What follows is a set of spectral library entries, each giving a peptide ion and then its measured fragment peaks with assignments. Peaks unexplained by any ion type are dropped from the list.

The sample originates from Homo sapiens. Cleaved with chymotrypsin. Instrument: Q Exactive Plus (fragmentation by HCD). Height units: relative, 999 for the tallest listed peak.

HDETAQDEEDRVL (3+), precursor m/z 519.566
#1 [101.071,348] = Imm-Q
#2 [102.055,216] = Imm-E
#3 [110.071,359] = Imm-H
#4 [132.102,178] = y1
#5 [200.102,42] = int(AQ)
#6 [217.082,208] = int(DE-CO)
#7 [227.067,73] = int(DE-H2O)
#8 [231.170,45] = y2
#9 [233.089,48] = b4-H2O++
#10 [242.097,36] = b4++
#11 [245.076,133] = int(DE)
#12 [253.092,407] = b2
#13 [268.609,72] = b5-H2O++
#14 [364.124,132] = b3-H2O
#15 [382.136,116] = b3
#16 [387.271,196] = y3
#17 [417.162,68] = int(DETA)
#18 [465.173,493] = b4-H2O
#19 [483.181,515] = b4
#20 [493.234,158] = y8-H2O++
#21 [502.298,411] = y4
#22 [536.209,379] = b5-H2O
#23 [554.219,661] = b5
#24 [613.328,84] = y5-H2O
#25 [614.318,77] = y5-NH3
#26 [631.339,999] = y5
#27 [655.245,56] = b11-NH3++
#28 [682.274,143] = b6
#29 [742.370,101] = y6-H2O
#30 [760.379,264] = y6
#31 [857.391,82] = y7-H2O
#32 [858.382,104] = y7-NH3
#33 [875.409,784] = y7
#34 [986.434,149] = y8-NH3
Match probability: 99%